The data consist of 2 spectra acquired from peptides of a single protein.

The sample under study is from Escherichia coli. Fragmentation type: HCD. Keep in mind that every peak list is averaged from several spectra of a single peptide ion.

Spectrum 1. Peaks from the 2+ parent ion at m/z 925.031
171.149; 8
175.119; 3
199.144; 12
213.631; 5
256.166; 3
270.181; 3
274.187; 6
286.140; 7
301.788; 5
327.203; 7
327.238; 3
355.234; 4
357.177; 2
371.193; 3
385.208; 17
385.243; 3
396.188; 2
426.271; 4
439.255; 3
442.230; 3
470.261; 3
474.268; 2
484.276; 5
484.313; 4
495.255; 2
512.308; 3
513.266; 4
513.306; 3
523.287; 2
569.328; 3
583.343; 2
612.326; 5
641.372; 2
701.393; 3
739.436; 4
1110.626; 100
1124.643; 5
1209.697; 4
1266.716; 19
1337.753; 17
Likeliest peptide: VVADI(me)AGVPAQINIAEVR
P(correct): 0.99
Other candidates: none
Fragment matches:
mz,ion
175.119,y1
274.187,y2
474.268,y4
701.393,y6
1110.626,y10
1209.697,y11
1266.716,y12
1337.753,y13
199.144,b2
270.181,b3
385.208,b4
512.308,b5
583.343,b6
739.436,b8
171.149,a2
484.313,a5
256.166,int I(me)AG
286.140,int VAD
355.234,int I(me)AGV
371.193,int DI(me)AG

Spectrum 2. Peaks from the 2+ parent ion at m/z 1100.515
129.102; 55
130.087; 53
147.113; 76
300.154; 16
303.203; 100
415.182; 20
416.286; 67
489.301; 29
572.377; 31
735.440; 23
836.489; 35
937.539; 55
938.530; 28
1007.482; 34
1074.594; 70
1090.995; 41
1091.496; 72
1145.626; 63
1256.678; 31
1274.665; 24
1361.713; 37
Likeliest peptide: ADIDYN(mmts)TSEAHTTYGVIGVK
P(correct): 0.99
Other candidates: none
Fragment matches:
mz,ion
147.113,y1
303.203,y3
416.286,y4
572.377,y6
735.440,y7
836.489,y8
937.539,y9
1074.594,y10
1145.626,y11
1274.665,y12
1361.713,y13
1007.482,y18++
300.154,b3
415.182,b4
129.102,y1-H2O
130.087,y1-NH3
938.530,y9 isotope

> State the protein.
Small ribosomal subunit protein uS3 (rpsC, P0A7V3).

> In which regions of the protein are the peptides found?
VVADIAGVPAQINIAEVR (90-107), ADIDYNTSEAHTTYGVIGVK (180-199).

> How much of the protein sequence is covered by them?
In residues: 38 of 233, or 16%.